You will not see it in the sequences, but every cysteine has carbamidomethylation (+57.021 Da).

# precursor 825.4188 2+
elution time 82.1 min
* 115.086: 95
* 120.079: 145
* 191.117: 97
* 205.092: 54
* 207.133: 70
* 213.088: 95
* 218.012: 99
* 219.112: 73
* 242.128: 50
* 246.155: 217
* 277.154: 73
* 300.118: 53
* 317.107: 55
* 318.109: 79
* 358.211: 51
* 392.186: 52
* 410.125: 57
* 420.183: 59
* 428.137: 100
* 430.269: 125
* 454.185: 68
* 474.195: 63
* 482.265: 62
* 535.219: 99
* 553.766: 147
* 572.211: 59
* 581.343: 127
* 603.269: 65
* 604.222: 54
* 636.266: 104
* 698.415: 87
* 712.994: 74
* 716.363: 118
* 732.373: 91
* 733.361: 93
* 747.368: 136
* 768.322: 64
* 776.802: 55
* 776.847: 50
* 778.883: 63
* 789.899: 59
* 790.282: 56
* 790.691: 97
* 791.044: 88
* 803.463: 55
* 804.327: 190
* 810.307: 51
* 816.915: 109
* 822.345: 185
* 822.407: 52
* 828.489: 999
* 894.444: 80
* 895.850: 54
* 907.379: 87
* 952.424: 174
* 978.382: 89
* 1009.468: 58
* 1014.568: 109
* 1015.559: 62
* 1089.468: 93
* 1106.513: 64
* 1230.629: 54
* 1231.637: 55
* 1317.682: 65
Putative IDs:
* AFGGSDTWPTSLALAR	0.99
Formula: C74H112N20O23
Theoretical neutral mass: 1648.8209 Da
Matched intensity: 47%
Bonds covered: 9 of 15
Protein's organism: Haloferax mediterranei
Labelled peaks:
m/z 120.079: immonium F
m/z 191.117: a2
m/z 219.112: b2
m/z 246.155: y2
m/z 317.107: internal GGSD
m/z 420.183: b5
m/z 430.269: y4
m/z 535.219: b6
m/z 636.266: b7
m/z 716.363: y14^2
m/z 789.899: y15^2
m/z 804.327: b8-H2O
m/z 816.915: prec-NH3^2
m/z 822.345: b8
m/z 828.489: y8
m/z 1014.568: y9
m/z 1089.468: b11-H2O
m/z 1230.629: y11
m/z 1231.637: y11 iso1
m/z 1317.682: y12

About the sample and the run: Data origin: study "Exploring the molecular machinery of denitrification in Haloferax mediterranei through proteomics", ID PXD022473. organism=Haloferax mediterranei ATCC 33500. Sample conditions: strain: R-4 (ATCC 33500); material: membrane fraction (detergent micelles); genotype: wild type; treatment: anaerobic with 50 mM nitrate (denitrifying); time: 6 days anaerobic incubation; medium: 20% salt water with 0.5% yeast extract; extract: Triton X-100 solubilised membrane proteins; method: reversed-phase peptide LC, positive ESI QTOF, Auto MS/MS. Proteins were subjected to digestion with trypsin. Fragmentation used: CID.